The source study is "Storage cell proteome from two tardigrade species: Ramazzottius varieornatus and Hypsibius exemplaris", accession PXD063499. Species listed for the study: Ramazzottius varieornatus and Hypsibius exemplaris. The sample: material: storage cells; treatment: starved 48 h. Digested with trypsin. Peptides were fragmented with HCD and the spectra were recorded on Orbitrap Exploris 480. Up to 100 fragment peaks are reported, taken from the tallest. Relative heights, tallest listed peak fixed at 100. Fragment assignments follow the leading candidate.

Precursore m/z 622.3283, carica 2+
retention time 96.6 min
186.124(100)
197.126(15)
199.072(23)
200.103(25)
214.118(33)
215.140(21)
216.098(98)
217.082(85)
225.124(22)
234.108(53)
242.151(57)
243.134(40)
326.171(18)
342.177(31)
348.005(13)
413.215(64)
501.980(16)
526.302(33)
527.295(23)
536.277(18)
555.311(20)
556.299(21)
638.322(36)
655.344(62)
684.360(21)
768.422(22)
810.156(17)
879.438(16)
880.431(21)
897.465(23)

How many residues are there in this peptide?
11 residues in total.

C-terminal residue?
That is serine (S).

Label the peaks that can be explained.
{"a2+": 186.124, "int. QA": 200.103, "b2+": 214.118, "int. LE-CO": 215.140, "y2-H2O+": 216.098, "y2-NH3+": 217.082, "int. LE-H2O": 225.124, "y2+": 234.108, "int. LQ": 242.151, "int. LE": 243.134, "b3+": 342.177, "b4+": 413.215, "b5+": 526.302, "b6-NH3+": 638.322, "b6+": 655.344, "b7+": 768.422, "b8-NH3+": 880.431, "b8+": 897.465}

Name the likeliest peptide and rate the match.
NVQALEIELQS (confident)

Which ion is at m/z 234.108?
That's y2+ at m/z 234.108, in other words the last 2 residues (QS), charge 1+.

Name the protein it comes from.
Keratin, type I cytoskeletal 10 (KRT10, P13645, Homo sapiens), residues 371 to 381.

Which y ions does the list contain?
y2.

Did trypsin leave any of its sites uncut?
None.